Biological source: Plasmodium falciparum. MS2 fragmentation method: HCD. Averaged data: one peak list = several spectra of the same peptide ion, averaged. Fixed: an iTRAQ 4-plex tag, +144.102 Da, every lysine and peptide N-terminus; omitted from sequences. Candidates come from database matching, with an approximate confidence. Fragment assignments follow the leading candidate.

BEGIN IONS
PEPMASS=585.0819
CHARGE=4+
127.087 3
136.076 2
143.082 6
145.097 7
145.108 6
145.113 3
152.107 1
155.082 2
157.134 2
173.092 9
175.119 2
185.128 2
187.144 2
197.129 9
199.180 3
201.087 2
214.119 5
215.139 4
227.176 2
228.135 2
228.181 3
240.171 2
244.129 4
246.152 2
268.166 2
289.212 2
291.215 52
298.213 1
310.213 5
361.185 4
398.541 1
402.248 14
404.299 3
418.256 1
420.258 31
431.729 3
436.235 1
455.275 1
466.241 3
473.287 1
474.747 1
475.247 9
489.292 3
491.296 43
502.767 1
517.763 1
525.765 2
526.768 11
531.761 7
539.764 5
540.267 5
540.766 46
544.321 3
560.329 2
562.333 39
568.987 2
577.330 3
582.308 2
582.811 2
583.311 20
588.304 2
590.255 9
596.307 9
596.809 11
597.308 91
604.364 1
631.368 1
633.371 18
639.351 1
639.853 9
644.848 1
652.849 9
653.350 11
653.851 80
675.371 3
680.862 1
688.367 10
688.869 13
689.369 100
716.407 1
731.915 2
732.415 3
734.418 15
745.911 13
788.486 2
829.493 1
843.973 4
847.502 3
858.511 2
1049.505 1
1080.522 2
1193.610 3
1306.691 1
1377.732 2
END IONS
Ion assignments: 291.215: y1+, 420.258: y2+, 491.296: y3+, 562.333: y4+, 633.371: y5+, 734.418: y6+, 847.502: y7+, 361.185: b2+, 590.255: b4+, 431.729: b5++, 475.247: b6++, 1080.522: b7+, 540.766: b7++, 1193.610: b8+, 597.308: b8++, 1306.691: b9+, 653.851: b9++, 1377.732: b10+, 689.369: b10++, 745.911: b11++, 402.248: y2-H2O+, 473.287: y3-H2O+, 544.321: y4-H2O+, 716.407: y6-H2O+, 829.493: y7-H2O+, 466.241: b6-H2O++, 531.761: b7-H2O++, 588.304: b8-H2O++, 644.848: b9-H2O++, 680.862: b10-NH3++, 843.973: b13-H2O++, 143.082: internal-AA, 145.097: internal-TA-CO, 155.082: internal-TA-H2O, 157.134: internal-LA-CO, 173.092: internal-TA, 185.128: internal-LA, 187.144: internal-LT-CO, 197.129: internal-LT-H2O, 199.180: internal-LL-CO, 201.087: internal-AE, 214.119: internal-AAA, 215.139: internal-LT, 227.176: internal-LL, 244.129: internal-TAA, 298.213: internal-LLA, 604.364: internal-KSML, 145.108: tag ion
Call: TDNDKSMLLAILTAAAEK
Match probability: 99%
Monoisotopic mass: 2336.2987 Da
Cleavages seen: 15 of 17